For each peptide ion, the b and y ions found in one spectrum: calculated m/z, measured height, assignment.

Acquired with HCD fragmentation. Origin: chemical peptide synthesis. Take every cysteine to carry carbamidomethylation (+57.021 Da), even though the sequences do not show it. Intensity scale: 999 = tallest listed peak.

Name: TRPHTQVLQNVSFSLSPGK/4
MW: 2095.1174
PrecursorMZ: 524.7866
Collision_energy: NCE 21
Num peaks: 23
294.671 10 y6^2
301.187 60 y3
354.533 40 b9^3
368.205 60 y7^2
388.219 70 y4
392.548 80 b10^3
410.725 30 b7^2
411.721 40 y8^2
425.570 50 b11^3
454.581 180 b12^3
467.267 50 b8^2
492.268 20 b4
501.303 50 y5
531.296 210 b9^2
532.615 10 b14^3
588.318 999 b10^2
637.852 150 b11^2
638.848 30 y12^2
681.368 60 b12^2
735.404 230 y7
754.902 10 b13^2
798.418 10 b14^2
822.436 440 y8

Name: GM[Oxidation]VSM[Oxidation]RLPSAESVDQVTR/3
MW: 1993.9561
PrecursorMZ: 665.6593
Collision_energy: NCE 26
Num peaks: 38
175.119 40 y1
205.064 480 b2
276.167 90 y2
304.133 160 b3
347.654 50 b6^2
359.198 20 y6^2
375.235 80 y3
391.165 20 b4
402.714 20 y7^2
404.196 130 b7^2
452.723 110 b8^2
467.235 20 y8^2
496.239 100 b9^2
502.754 20 y9^2
503.294 180 y4
531.757 130 b10^2
594.796 320 y11^2
596.278 220 b11^2
618.321 589 y5
639.794 120 b12^2
689.329 20 b13^2
694.301 70 b6
717.389 250 y6
729.389 90 y13^2
746.842 40 b14^2
802.907 200 y14^2
804.421 490 y7
807.385 340 b7
810.871 20 b15^2
846.423 999 y15^2
895.957 939 y16^2
933.464 270 y8
991.470 20 b9
1004.501 160 y9
1062.507 80 b10
1091.533 140 y10
1188.585 220 y11
1191.550 50 b11

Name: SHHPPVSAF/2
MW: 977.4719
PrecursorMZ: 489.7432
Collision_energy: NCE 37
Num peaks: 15
166.086 999 y1
225.098 380 b2
237.123 230 y2
278.635 150 b5^2
324.155 20 y3
328.169 150 b6^2
362.157 819 b3
371.685 100 b7^2
459.210 140 b4
520.277 30 y5
556.263 30 b5
617.329 100 y6
655.331 80 b6
742.363 50 b7
813.400 50 b8

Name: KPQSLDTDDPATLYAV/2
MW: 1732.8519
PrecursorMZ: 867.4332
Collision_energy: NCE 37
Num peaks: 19
118.086 30 y1
189.123 100 y2
226.155 80 b2
352.187 40 y3
354.214 90 b3
441.246 30 b4
443.219 20 b8^2
500.733 100 b9^2
549.259 160 b10^2
554.330 90 b5
584.778 40 b11^2
635.302 80 b12^2
669.357 150 b6
770.404 50 b7
885.431 150 b8
1000.458 999 b9
1168.548 80 b11
1269.596 70 b12
1382.680 50 b13

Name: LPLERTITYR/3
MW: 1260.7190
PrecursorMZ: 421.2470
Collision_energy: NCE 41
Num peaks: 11
175.119 789 y1
211.144 160 b2
338.182 90 y2
405.235 270 y6^2
439.230 250 y3
469.756 360 y7^2
526.298 999 y8^2
552.314 130 y4
574.825 350 y9^2
653.362 250 y5
710.420 40 b6

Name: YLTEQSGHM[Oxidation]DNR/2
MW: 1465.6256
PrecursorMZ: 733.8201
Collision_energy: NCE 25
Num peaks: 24
175.119 40 y1
277.155 240 b2
289.162 629 y2
378.202 100 b3
404.189 70 y3
480.701 40 y8^2
507.245 70 b4
545.223 140 y9^2
551.224 120 y4
595.746 999 y10^2
635.304 70 b5
652.288 210 y11^2
688.283 110 y5
722.336 40 b6
745.305 260 y6
779.357 10 b7
832.337 380 y7
916.416 110 b8
960.395 260 y8
1063.451 30 b9
1089.438 130 y9
1178.478 310 b10
1190.485 310 y10
1292.521 30 b11

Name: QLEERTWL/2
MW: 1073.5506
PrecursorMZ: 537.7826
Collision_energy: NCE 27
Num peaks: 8
132.102 474 y1
318.181 85 y2
472.235 169 b7^2
575.330 135 y4
704.373 390 y5
757.384 68 b6
833.415 999 y6
946.499 102 y7